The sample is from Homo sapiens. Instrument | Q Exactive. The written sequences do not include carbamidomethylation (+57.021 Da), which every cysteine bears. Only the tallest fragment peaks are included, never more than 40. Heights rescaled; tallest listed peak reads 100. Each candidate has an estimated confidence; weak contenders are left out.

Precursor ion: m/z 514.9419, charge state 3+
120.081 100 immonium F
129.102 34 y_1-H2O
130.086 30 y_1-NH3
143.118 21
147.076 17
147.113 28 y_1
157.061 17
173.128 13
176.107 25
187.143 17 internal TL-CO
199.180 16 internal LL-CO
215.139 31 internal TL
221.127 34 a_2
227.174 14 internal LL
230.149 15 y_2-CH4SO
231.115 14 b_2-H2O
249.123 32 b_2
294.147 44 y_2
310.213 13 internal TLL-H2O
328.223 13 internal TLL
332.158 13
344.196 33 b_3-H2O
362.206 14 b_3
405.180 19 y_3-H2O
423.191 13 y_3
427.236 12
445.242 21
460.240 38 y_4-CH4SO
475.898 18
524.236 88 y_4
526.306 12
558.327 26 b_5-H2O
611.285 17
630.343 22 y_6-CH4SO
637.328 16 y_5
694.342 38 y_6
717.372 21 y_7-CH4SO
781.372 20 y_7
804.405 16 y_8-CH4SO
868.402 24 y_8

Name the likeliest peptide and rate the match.
FTLLTVSSGITEM(+15.99)K
Assignment confidence: 99%

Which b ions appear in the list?
b2 and b3.

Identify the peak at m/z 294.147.
The m/z 294.147 peak is y_2, meaning the last 2 residues (MK), charge 1+.